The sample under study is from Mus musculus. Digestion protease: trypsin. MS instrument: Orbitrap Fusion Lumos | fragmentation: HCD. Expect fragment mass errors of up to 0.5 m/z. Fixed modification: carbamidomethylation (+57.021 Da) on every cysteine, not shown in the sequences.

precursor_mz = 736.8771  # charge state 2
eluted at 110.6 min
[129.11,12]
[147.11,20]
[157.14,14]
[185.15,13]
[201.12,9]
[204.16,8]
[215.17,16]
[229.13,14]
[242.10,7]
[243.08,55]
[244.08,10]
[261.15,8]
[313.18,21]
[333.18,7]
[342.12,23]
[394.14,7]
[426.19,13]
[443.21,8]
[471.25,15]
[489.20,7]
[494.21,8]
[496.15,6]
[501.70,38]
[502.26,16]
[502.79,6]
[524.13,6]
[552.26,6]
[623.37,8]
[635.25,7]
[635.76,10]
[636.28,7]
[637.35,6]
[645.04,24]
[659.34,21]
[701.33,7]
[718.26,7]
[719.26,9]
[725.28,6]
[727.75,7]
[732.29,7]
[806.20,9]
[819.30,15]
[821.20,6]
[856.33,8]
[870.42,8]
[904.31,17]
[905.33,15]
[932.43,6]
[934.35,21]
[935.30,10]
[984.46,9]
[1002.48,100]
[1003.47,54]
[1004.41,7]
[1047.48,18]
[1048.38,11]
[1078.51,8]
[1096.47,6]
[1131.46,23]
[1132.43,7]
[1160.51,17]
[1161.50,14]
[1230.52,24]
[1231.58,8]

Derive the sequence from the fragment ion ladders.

Precursor m/z = 736.8771, charge = 2+, neutral mass = 1471.740 Da.

y series, read from the C-terminus, beginning at water plus a proton (19.018):
y1 147.11: +128.09 = K/Q
y2 204.16: +57.05 = G
y3 333.18: +129.02 = E
y4 496.15: +162.97 = Y
y5 659.34: +163.19 = Y
y6 806.20: +146.86 = a mass that would fit F, or M(+15.99)
y7 934.35: +128.15 = K/Q
y8 1047.48: +113.13 = L/I
y9 1160.51: +113.03 = L/I
End of the y ladder to MH+: 312.24 = a mass that would fit R + R

b fragments, read from the N-terminus, starting with one proton (1.007):
b2 185.15: +184.14 = a gap (could be A + L/I, or P + S, in either order)
b3 313.18: +128.03 = K/Q
b4 426.19: +113.01 = L/I

Reading, N- to C-terminus: [gap 184.14](K/Q)LL(K/Q)[gap 146.86]YYEG(K/Q) (unresolved stretches are given as masses). Read L as L or I.

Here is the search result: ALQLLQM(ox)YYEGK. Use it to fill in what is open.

The gap of 184.14 is AL, calculated 184.121.
The gap of 146.86 is M(ox), calculated 147.035.
The peptide's calculated mass is 1471.738 Da.

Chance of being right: 99%
Explained peaks:
129.11	y(1)-H2O
147.11	y(1)
157.14	a(2)
185.15	b(2)
204.16	y(2)
313.18	b(3)
333.18	y(3)
426.19	b(4)
496.15	y(4)
645.04	y(10)^2
659.34	y(5)
701.33	y(11)^2
806.20	y(6)
934.35	y(7)
935.30	y(7) iso1
1047.48	y(8)
1048.38	y(8) iso1
1160.51	y(9)
1161.50	y(9) iso1